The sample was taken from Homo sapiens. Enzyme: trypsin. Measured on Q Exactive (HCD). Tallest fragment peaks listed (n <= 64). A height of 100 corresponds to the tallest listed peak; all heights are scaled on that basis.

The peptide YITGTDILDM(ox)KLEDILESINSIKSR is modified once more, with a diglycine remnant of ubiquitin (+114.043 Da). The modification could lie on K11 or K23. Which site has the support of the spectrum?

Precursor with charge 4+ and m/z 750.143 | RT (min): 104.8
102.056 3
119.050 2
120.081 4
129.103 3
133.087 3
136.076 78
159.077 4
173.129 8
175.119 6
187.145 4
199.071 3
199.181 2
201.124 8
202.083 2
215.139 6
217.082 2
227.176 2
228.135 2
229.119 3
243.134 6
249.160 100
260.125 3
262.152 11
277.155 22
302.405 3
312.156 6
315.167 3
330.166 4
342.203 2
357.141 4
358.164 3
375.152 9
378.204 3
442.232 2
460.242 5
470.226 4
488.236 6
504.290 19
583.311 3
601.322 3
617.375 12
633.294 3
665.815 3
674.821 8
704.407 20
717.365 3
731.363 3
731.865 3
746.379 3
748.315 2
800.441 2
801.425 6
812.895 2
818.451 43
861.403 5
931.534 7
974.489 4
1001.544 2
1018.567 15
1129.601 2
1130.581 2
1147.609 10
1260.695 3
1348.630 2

The modification is placed on K23, which gives YITGTDILDM(ox)KLEDILESINSIK(gg)SR. It is K23, and not K11, that fits y3 at 504.290, y6 at 818.451 and y8 at 1018.567.

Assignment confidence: 99%
Ions assigned: E immonium = 102.056, Y immonium = 136.076, int. TG = 159.077, int. SI-CO = 173.129, y1 = 175.119, int. IT-CO = 187.145, int. TD-H2O = 199.071, int. IL-CO = 199.181, int. SI = 201.124, int. NS = 202.083, int. IT = 215.139, int. TD = 217.082, int. IL = 227.176, int. IN = 228.135, int. DI = 229.119, int. LE = 243.134, a2 = 249.160, int. TGT = 260.125, y2 = 262.152, b2 = 277.155, int. TDI-H2O = 312.156, int. SIN = 315.167, int. TDI = 330.166, int. DIL = 342.203, int. LED = 358.164, int. TGTD = 375.152, b3 = 378.204, y3 = 504.290, y4 = 617.375, b6-H2O = 633.294, y5 = 704.407, b7-H2O = 746.379, y6-H2O = 800.441, y6-NH3 = 801.425, b14++ = 812.895, y6 = 818.451, y7 = 931.534, b9-H2O = 974.489, y8-NH3 = 1001.544, y8 = 1018.567, y9-H2O = 1129.601, y9-NH3 = 1130.581, y9 = 1147.609, y10 = 1260.695